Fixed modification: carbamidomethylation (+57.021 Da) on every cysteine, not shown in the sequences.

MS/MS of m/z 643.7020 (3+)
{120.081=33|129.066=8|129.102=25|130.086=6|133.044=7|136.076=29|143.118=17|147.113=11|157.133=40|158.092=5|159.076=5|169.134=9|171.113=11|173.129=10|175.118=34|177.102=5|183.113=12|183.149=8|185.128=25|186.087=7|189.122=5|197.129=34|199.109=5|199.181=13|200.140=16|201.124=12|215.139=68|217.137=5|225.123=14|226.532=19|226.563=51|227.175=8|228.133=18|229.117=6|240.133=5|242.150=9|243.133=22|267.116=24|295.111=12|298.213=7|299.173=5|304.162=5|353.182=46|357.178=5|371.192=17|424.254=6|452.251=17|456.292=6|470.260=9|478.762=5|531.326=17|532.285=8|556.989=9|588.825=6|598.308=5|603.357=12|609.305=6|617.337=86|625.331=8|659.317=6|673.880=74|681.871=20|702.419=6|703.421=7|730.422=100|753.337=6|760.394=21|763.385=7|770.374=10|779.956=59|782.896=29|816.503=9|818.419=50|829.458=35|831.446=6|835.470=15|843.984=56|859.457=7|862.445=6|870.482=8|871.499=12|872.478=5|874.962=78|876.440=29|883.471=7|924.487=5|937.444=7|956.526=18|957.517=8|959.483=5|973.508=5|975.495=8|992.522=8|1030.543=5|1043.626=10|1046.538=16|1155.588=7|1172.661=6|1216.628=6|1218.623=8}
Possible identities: {"EIQVLIGISSYRNPLAR": "50%", "ELQVLIGISSYRNPLAR": "50%"}
The I/L forms fit the peaks equally well.
Precursor neutral mass: 1928.084 Da
Peak labels (first sequence):
* 730.422 = y13^2
* 617.337 = y11^2
* 673.880 = y12^2
* 215.139 = a2
* 779.956 = y14^2
* 843.984 = y15^2
* 353.182 = b3-18
* 157.133 = int LA-28
* 175.118 = y1
* 136.076 = Y immonium
* 185.128 = int LA
* 243.133 = b2
* 228.133 = int QV
* 143.118 = int IG-28
* 452.251 = b4-18
* 371.192 = b3
* 200.140 = int QV-28
* 1046.538 = y9-17
* 835.470 = y15-17^2
* 225.123 = b2-18
* 199.181 = int LI-28
* 183.113 = int IS-18
* 201.124 = int IS
* 171.113 = int IG
* 173.129 = int IS-28
* 242.150 = int IQ
* 470.260 = b4
* 532.285 = y9^2
* 227.175 = int LI
* 456.292 = y4
* 588.825 = y10^2
* 872.478 = y7-17
* 158.092 = y1-17

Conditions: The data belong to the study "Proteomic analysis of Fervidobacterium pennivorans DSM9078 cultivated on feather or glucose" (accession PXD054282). Organism: Fervidobacterium pennivorans DSM 9078. Recorded for this sample: strain: DSM 9078; genome: CP003260. Enzymatic digestion was performed using trypsin. The measurements were made on Orbitrap Exploris 480.